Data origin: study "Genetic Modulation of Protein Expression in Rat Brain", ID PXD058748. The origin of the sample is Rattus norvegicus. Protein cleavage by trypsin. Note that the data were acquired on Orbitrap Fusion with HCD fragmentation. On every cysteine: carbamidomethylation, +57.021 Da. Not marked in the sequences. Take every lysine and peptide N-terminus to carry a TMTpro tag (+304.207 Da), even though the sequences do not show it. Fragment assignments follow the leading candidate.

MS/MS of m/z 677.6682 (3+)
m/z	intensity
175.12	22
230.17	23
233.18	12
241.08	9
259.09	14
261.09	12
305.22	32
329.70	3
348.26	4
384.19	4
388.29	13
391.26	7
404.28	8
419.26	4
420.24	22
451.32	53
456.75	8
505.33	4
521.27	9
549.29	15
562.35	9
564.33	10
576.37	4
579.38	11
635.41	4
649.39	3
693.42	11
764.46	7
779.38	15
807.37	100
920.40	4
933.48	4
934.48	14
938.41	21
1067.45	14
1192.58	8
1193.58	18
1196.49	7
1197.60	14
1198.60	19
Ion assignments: 451.32 -> y1+ +K; 579.38 -> y2+ +Q; 693.42 -> y3+ +N; 764.46 -> y4+ +A; 420.24 -> b1+ +D; 549.29 -> b2+ +E; 807.37 -> b4+ +EE; 938.41 -> b5+ +M; 1067.45 -> b6+ +E; 1196.49 -> b7+ +E; 562.35 -> y2-NH3+; 920.40 -> b5-H2O+; 779.38 -> a4+; 241.08 -> internal EE-H2O; 259.09 -> internal EE; 261.09 -> internal EM; 305.22 -> tag ion
Top hit: DEEEMEEAANQK
How sure: confident, 99%
PTMs: only the fixed ones | Molecular formula: C71[13C]14H137N17[15N]4O33S | Share of listed intensity explained: 62% | Bond coverage: 10 of 11 | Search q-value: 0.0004 | Residues whose order the peaks leave open: none